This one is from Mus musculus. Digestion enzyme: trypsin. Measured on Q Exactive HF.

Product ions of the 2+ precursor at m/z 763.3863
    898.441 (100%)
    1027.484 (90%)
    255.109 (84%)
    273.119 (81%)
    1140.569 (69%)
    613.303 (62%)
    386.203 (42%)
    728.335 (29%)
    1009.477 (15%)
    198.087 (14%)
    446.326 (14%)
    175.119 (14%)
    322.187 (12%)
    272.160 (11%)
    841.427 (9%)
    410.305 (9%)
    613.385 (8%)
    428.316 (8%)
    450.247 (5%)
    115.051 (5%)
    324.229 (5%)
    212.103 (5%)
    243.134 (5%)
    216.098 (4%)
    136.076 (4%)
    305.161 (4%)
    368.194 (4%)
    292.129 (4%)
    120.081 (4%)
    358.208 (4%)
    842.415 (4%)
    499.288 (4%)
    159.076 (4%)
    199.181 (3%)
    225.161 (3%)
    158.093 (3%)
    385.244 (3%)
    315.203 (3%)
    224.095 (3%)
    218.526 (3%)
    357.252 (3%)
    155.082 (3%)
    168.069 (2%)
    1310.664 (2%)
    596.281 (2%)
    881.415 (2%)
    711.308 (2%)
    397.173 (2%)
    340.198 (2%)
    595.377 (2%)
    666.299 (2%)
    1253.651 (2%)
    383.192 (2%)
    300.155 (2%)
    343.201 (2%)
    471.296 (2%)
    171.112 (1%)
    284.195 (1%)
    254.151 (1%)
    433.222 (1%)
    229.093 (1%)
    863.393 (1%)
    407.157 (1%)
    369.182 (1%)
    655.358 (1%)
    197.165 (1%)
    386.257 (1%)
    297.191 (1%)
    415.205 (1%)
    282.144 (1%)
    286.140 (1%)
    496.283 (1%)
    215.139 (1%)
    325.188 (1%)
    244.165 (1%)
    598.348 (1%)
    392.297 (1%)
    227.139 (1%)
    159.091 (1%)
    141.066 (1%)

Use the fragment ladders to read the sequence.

With a charge of 2+, the precursor at m/z 763.3863 amounts to 1524.758 Da as a neutral molecule.

Series: y; read from: C-terminus; start: water plus a proton (19.018):
y1 175.119: +156.101 = R
y2 322.187: +147.068 = F
y3 450.247: +128.060 = Q
y4 613.303: +163.056 = Y
y5 728.335: +115.032 = D
y6 841.427: +113.092 = L/I
y7 898.441: +57.014 = G
y8 1027.484: +129.043 = E
y9 1140.569: +113.085 = L/I
y10 1253.651: +113.082 = L/I
y11 1310.664: +57.013 = G
The last y ion falls 215.10 short of MH+, which corresponds to a gap (could be N + T, or Q + S, in either order)

b ladder, starting at 1.007 for a proton, read from the N-terminus:
b ion 115.051: +114.044 = maybe N, or G + G
b ion 216.098: +101.047 = T
b ion 273.119: +57.021 = G
b ion 386.203: +113.084 = L/I
b ion 499.288: +113.085 = L/I

That gives <114.044>TGLLEGLDYQFR; these steps do not settle the rest. Read L as L or I.

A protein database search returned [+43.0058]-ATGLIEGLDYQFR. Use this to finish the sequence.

114.044 Da is [+43.0058]-A, whose residues add up to 114.043.
Peptide mass: 1524.757 Da (calculated).

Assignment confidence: high
Peak assignments:
* 898.441 = y7
* 1027.484 = y8
* 255.109 = b3-H2O
* 273.119 = b3
* 1140.569 = y9
* 613.303 = y4
* 386.203 = b4
* 728.335 = y5
* 1009.477 = y8-H2O
* 198.087 = b2-H2O
* 175.119 = y1
* 322.187 = y2
* 272.160 = internal TGL
* 841.427 = y6
* 450.247 = y3
* 115.051 = b1
* 243.134 = internal IE
* 216.098 = b2
* 136.076 = imm(Y)
* 305.161 = y2-NH3
* 368.194 = b4-H2O
* 292.129 = internal YQ
* 120.081 = imm(F)
* 358.208 = a4
* 499.288 = b5
* 159.076 = internal TG
* 158.093 = y1-NH3
* 385.244 = internal TGLI
* 1310.664 = y11
* 596.281 = y4-NH3
* 881.415 = y7-NH3
* 711.308 = y5-NH3
* 1253.651 = y10
* 300.155 = internal IEG
* 471.296 = a5
* 171.112 = internal GL
* 284.195 = internal GLI
* 254.151 = internal TGL-H2O
* 433.222 = y3-NH3
* 407.157 = internal DYQ
* 282.144 = internal IEG-H2O
* 286.140 = internal GLD
* 215.139 = internal IE-CO
* 141.066 = internal TG-H2O